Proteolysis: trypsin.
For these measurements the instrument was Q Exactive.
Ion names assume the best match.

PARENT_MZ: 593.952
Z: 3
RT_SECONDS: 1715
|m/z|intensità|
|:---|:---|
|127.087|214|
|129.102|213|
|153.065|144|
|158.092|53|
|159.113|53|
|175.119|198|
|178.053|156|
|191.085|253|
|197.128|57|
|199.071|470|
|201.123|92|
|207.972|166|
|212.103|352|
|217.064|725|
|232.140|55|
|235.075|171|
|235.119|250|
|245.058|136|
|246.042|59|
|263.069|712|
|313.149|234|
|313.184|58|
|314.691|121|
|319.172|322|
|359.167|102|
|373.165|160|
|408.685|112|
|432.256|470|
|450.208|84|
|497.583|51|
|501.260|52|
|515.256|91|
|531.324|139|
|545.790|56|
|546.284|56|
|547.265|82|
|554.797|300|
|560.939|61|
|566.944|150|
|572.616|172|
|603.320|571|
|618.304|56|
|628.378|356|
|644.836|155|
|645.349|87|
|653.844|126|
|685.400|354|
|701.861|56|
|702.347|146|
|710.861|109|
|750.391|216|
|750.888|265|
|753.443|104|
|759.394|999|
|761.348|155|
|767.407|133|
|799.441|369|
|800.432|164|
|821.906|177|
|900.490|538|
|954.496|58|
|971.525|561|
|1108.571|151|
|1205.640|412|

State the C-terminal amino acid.
R, arginine.

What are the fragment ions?
158.092 -> y_1-NH3 | 175.119 -> y_1 | 197.128 -> PV internal | 199.071 -> b_2-CH4SO | 201.123 -> LS internal | 212.103 -> PN internal | 232.140 -> y_2 | 235.075 -> a_2 | 235.119 -> PH internal | 245.058 -> b_2-H2O | 263.069 -> b_2 | 313.149 -> PNT internal | 314.691 -> y_6++ | 319.172 -> y_3 | 432.256 -> y_4 | 450.208 -> NTPH internal | 531.324 -> y_5 | 545.790 -> y_11-H2O++ | 546.284 -> y_11-NH3++ | 547.265 -> PNTPH internal | 554.797 -> y_11++ | 572.616 -> prec-CH4SO+++ | 603.320 -> y_12++ | 628.378 -> y_6 | 644.836 -> y_13-H2O++ | 653.844 -> y_13++ | 685.400 -> y_7 | 701.861 -> y_14-H2O++ | 702.347 -> y_14-NH3++ | 710.861 -> y_14++ | 750.391 -> y_15-H2O++ | 750.888 -> y_15-H2O++ iso1 | 759.394 -> y_15++ | 799.441 -> y_8 | 900.490 -> y_9 | 954.496 -> y_10-NH3 | 971.525 -> y_10 | 1205.640 -> y_12

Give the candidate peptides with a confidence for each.
* M[+15.9949]DPNTPHATNGPVLSGR: firm, 99%

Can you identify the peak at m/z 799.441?
Ion y_8 is the peak at m/z 799.441: the last 8 residues (NGPVLSGR), charge 1+.

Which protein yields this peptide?
Peptide ABC transporter ATPase (RAM_47540, A0A9R0P7S6), residues 1 to 17.

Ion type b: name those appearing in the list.
b2.